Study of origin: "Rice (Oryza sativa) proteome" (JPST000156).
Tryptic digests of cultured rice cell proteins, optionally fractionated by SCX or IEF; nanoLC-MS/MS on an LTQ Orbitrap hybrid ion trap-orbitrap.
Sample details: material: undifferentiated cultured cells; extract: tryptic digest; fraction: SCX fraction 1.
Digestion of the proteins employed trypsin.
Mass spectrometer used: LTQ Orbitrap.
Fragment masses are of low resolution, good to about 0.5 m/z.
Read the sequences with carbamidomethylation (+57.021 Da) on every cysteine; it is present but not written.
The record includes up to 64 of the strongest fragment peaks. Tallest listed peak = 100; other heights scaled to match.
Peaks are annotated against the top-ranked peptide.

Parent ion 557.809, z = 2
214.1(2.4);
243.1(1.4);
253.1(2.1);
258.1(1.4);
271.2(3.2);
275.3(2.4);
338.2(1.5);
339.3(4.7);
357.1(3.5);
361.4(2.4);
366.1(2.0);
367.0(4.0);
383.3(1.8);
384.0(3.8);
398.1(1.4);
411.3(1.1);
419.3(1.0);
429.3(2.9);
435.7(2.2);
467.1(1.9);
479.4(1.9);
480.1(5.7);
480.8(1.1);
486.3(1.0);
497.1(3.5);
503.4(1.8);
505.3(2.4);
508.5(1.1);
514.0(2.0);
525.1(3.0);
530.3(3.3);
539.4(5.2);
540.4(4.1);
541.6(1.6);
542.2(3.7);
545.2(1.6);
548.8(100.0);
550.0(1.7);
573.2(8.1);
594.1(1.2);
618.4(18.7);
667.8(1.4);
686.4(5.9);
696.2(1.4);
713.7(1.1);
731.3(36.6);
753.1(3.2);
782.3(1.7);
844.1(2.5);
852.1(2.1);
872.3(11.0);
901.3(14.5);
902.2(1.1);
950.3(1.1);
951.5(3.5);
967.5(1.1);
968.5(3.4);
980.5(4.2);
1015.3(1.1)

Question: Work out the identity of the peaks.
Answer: 618.4 = y5 | 731.3 = y6 +L | 901.3 = y8 +GL | 214.1 = b2 +VN | 384.0 = b4 +GL | 497.1 = b5 +L | 968.5 = b9 | 253.1 = b3-H2O | 367.0 = b4-NH3 | 480.1 = b5-NH3 | 951.5 = b9-NH3 | 548.8 = parent-H2O++ | 902.2 = y8 isotope

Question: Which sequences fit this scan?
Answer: VNGLLDEVQK
Chance of being right: 99%

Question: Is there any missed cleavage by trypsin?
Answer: Missed cleavages: none.

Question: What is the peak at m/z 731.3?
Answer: The ion y6 accounts for m/z 731.3: the last 6 residues (LDEVQK), charge 1+.

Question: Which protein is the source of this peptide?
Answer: proline--tRNA ligase (Os12g0443700, A0A8J8YLS1), residues 408 to 417 (not unique: other genes encoding it, 1).

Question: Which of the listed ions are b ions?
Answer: b2, b4, b5 and b9.